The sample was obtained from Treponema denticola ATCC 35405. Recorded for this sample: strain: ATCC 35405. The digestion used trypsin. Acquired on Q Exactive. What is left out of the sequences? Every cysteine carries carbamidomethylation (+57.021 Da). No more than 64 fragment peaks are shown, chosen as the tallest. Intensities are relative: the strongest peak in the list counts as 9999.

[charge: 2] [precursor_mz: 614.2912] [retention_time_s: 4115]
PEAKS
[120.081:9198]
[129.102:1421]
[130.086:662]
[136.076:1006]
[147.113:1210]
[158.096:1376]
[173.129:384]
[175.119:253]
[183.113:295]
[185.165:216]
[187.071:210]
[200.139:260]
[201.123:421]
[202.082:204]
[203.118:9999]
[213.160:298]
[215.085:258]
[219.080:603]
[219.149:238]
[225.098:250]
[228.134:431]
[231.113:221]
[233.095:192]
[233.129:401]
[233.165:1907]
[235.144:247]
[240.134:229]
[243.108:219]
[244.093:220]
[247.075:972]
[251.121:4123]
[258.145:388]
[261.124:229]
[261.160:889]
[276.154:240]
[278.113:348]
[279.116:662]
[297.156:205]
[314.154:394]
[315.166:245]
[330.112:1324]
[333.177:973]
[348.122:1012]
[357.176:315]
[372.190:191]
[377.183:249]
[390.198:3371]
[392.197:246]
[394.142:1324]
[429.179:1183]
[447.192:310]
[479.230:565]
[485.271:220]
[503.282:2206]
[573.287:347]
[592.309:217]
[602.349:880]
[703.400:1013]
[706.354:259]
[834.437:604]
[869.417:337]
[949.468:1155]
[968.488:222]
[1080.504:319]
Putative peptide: FMDMTVLGGEK (firm)
Mods: none; Molecular formula: C53H86N12O17S2; Monoisotopic mass: 1226.5675 Da; Precursor error: +0.3 ppm; Explained intensity: 63%
Peak annotations: 120.081 imm. F, 251.121 a2, 390.198 y4, 503.282 y5, 129.102 y1-H2O, 330.112 DMT-H2O internal, 394.142 b3, 147.113 y1, 949.468 y9, 703.400 y7, 348.122 DMT internal, 333.177 y3, 247.075 MD internal, 602.349 y6, 279.116 b2, 130.086 y1-NH3, 834.437 y8, 219.080 MD-CO internal, 228.134 LGG internal, 201.123 TV internal, 258.145 y2-H2O, 173.129 TV-CO internal, 1080.504 y10, 357.176 LGGE internal, 447.192 DMTV internal, 213.160 VL internal, 183.113 TV-H2O internal, 215.085 MT-H2O internal, 315.166 y3-H2O, 276.154 y2, 244.093 GGE internal, 485.271 y5-H2O, 185.165 VL-CO internal, 187.071 GE internal, 233.095 MT internal, 372.190 y4-H2O